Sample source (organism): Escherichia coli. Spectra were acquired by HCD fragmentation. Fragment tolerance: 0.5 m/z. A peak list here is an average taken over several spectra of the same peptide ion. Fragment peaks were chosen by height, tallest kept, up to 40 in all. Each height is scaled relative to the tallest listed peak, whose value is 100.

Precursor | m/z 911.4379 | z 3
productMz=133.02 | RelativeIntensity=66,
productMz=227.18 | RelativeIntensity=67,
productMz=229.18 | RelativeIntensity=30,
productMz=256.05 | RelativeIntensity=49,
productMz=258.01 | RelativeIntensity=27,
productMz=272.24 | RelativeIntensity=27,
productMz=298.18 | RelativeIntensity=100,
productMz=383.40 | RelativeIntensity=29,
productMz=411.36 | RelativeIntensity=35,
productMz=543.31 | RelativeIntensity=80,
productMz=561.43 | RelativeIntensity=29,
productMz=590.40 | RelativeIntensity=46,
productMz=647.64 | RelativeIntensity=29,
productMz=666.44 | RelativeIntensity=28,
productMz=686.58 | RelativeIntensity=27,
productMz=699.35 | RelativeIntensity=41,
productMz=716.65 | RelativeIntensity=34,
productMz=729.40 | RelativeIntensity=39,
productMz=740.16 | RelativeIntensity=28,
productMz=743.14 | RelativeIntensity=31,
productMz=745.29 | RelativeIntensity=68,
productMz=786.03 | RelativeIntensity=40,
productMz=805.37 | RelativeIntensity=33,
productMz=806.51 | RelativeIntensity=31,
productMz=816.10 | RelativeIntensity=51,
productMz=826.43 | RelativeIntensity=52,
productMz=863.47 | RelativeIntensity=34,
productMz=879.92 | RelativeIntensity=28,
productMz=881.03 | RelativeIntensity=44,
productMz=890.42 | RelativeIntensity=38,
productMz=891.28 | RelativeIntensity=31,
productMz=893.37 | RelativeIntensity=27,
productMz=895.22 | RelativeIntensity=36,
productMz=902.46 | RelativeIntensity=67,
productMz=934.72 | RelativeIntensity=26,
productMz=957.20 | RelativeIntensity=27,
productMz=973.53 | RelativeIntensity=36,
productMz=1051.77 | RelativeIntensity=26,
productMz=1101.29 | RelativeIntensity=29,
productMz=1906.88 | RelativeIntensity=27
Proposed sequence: ALQNYYHTPELTAEQFPWPEALN (0.90)
Modifications: none | Elemental formula: C127H178N30O38 | Monoisotopic mass: 2731.2918 Da | Explained intensity: 30% | Bonds covered: 8 of 22 | Species: Escherichia coli
Peak identities:
133.02 → y1+
229.18 → y2-NH3+
543.31 → y5+
590.40 → b5+
716.65 → b12++
729.40 → y6+
743.14 → b13-H2O++
826.43 → y7+
890.42 → b7+
973.53 → y8+
1906.88 → b16+